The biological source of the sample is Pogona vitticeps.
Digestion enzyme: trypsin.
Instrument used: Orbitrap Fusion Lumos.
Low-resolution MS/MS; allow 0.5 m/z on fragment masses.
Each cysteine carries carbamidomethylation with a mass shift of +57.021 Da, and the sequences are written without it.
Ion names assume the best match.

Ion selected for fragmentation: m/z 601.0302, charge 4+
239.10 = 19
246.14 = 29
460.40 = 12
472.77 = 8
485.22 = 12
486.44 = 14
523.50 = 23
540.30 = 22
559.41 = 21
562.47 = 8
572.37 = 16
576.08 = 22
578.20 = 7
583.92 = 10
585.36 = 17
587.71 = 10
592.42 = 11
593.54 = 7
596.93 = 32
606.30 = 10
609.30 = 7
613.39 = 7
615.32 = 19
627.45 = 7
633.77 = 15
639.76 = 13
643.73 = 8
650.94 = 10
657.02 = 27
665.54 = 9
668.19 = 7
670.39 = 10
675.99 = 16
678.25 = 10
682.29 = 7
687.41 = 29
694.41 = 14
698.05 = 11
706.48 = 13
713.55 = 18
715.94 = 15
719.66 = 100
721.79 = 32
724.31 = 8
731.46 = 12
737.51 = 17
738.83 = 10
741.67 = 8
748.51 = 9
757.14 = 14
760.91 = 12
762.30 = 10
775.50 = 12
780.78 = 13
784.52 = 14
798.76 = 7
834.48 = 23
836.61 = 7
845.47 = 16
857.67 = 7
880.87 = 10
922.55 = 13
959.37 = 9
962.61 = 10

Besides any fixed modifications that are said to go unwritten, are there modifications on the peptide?
None to report.

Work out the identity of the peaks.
{"b(18)+++": 719.66, "parent-H2O++++": 596.93, "y(18)+++": 721.79, "y(2)": 246.14, "y(6)": 687.41, "y(7)": 834.48, "y(5)": 559.41, "b(2)": 239.10, "y(14)++": 845.47, "b(13)++": 784.52, "y(4)": 460.40, "b(4)": 485.22, "b(13)-H2O++": 775.50, "y(6)-NH3": 670.39, "y(8) or b(16)-H2O++": 962.61, "y(14)-H2O++": 836.61}

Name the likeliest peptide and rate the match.
THMDVKENMESHQFQVVDAR, confident, 99%

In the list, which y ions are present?
y2, y4, y5, y6, y7, y14 and y18.